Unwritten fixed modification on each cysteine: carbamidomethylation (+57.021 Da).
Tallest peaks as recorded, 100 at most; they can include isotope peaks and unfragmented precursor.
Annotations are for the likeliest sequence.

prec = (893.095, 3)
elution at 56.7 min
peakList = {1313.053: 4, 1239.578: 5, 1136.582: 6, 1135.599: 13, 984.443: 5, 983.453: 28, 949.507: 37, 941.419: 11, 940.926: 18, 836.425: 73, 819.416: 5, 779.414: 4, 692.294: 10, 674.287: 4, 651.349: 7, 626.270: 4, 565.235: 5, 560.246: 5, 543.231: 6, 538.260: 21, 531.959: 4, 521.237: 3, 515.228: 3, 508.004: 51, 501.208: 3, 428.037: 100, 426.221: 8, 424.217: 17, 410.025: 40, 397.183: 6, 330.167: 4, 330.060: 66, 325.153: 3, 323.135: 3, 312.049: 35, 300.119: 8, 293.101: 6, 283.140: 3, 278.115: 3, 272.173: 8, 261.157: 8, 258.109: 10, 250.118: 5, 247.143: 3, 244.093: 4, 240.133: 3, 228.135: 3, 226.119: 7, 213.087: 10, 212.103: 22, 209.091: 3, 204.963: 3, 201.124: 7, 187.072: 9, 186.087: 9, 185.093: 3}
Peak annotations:
261.16	y2
424.22	y3
538.26	y4
651.35	y5
779.41	y6
836.43	y7
949.51	y8
1135.60	y9
983.45	b8
521.24	y4-NH3
819.42	y7-NH3
940.93	b16-H2O²⁺
283.14	internal-PNA
300.12	internal-PDS
397.18	internal-PNAN
560.25	internal-PNANY
692.29	internal-PDSTYQ
Candidates: {"KYPDSTYQPNANYWLGQLNYNK": "90%"}
Calculated monoisotopic mass: 2676.2609 Da | Matched intensity: 35% | Order not fixed by the main ion series: K1-Q8, P9-Y13, N21-K22

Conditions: The protease here was trypsin.